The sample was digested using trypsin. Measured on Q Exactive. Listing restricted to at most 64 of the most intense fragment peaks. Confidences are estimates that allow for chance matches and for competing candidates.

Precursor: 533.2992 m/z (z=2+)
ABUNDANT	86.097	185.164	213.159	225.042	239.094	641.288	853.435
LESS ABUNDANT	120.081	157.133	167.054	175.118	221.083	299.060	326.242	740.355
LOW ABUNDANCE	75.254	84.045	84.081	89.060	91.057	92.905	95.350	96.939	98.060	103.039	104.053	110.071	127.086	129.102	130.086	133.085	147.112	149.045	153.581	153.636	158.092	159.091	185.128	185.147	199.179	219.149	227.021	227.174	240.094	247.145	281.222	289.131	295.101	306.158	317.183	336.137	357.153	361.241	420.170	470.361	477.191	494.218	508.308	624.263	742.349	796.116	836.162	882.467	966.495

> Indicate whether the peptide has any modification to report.
No modification to report.

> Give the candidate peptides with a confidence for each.
VLLVFGMMR (firm)

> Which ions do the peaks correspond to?
86.097  L/I immonium
104.053  M immonium
120.081  F immonium
158.092  y1-NH3
175.118  y1
185.164  a2
199.179  internal-LL-CO
213.159  b2
219.149  internal-VF-CO
227.174  internal-LL
247.145  internal-VF
289.131  y2-NH3
306.158  y2
326.242  b3
336.137  internal-FGM
420.170  y3-NH3
477.191  y4-NH3
494.218  y4
624.263  y5-NH3
641.288  y5
740.355  y6
853.435  y7

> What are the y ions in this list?
y1, y2, y4, y5, y6 and y7.

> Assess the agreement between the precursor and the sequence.
The theoretical m/z is 533.3010, which gives an error of -3.4 ppm.

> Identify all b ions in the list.
b2 and b3.

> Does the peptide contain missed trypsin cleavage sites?
None.